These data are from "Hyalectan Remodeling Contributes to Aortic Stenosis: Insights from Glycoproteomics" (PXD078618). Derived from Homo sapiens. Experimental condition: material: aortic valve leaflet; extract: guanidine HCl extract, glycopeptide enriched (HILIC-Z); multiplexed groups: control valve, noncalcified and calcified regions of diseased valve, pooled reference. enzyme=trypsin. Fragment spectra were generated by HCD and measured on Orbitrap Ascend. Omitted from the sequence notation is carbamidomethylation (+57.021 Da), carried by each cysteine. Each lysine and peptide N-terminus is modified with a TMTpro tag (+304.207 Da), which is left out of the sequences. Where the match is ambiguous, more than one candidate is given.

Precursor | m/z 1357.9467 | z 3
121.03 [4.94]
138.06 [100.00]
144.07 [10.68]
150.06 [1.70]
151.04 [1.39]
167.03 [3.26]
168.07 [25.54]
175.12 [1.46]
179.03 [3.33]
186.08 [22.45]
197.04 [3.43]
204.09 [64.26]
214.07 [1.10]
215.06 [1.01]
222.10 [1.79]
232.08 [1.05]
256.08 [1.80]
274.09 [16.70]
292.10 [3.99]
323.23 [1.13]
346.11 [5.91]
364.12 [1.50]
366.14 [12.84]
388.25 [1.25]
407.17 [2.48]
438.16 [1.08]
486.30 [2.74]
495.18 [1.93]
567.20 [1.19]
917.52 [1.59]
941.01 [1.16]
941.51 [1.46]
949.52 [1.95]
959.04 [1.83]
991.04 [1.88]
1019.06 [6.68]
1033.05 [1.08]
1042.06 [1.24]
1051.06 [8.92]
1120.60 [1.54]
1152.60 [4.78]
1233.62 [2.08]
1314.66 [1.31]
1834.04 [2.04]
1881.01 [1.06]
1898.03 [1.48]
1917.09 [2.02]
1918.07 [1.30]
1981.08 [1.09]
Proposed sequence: M[Oxidation]IENGSLSFLPTLR with an N-glycan of about 2173 Da, composition not settled, taking the precursor as the M+1 isotope peak
Conf.: 90%
Precursor neutral mass: 4070.818 Da
What each peak is: 175.12 y1, 486.30 y4, 1152.60 b8, 138.06 ox HexNAc fragment, 144.07 ox HexNAc fragment, 168.07 ox HexNAc-2H2O, 186.08 ox HexNAc-H2O, 204.09 ox HexNAc, 366.14 ox HexHexNAc, 949.52 Y0++, 1051.06 Y1++, 1233.62 Y3++, 1314.66 Y4++, 1898.03 Y0